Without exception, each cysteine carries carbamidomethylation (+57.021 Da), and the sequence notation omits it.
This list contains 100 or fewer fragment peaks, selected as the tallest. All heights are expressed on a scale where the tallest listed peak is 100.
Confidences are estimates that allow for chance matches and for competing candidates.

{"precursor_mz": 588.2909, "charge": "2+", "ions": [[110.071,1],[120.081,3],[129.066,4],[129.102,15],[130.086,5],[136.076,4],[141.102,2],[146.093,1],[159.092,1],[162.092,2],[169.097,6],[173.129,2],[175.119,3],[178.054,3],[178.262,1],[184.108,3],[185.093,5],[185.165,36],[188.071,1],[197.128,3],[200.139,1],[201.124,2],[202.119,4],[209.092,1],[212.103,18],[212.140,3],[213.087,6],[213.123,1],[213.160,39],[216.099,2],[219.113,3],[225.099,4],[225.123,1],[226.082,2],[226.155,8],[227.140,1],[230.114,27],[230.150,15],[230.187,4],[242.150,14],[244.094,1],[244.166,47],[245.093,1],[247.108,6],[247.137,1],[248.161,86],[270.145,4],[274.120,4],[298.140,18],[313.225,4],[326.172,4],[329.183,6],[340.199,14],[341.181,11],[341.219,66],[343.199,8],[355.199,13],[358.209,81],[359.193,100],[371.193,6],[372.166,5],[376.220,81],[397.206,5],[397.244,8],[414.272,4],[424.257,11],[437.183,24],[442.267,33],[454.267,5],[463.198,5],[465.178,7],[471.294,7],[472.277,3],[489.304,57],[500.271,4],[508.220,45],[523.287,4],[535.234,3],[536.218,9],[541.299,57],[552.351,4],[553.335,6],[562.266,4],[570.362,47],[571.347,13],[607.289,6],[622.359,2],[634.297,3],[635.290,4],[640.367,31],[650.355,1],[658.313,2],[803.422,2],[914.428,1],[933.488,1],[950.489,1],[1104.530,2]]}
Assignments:
244.166	y2 +PK
541.299	y5 +PAE
640.367	y6 +V
803.422	y7 +Y
950.489	y8 +F
1104.530	y10 +GN[-17.0265]
129.066	b2 +AG
226.082	b3 +N[-17.0265]
536.218	b5 +FY
635.290	b6 +V
129.102	y1-H2O
130.086	y1-NH3
226.155	y2-H2O
227.140	y2-NH3
355.199	y3-H2O
523.287	y5-H2O
622.359	y6-H2O
933.488	y8-NH3
508.220	a5
607.289	a6
120.081	immonium F
136.076	immonium Y
Assignment: AGN[-17.0265]FYVPAEPK
Match confidence: highly likely
Modified residues: ammonia loss on N3; Elemental formula: C56H78N12O16; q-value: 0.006; Protein: Large ribosomal subunit protein uL30 (Rpl7, P14148); Residues: 100-110; Species: Mus musculus; Precursor neutral mass: 1174.567 Da; Order not fixed by the main ion series: P7-E9, P10-K11

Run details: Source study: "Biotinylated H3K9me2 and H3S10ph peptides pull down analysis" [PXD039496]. Species: Mus musculus. Digest: trypsin. The spectra were recorded on Orbitrap Fusion Lumos. Fragment peaks have been charge-reduced to 1+ wherever their charge could be determined.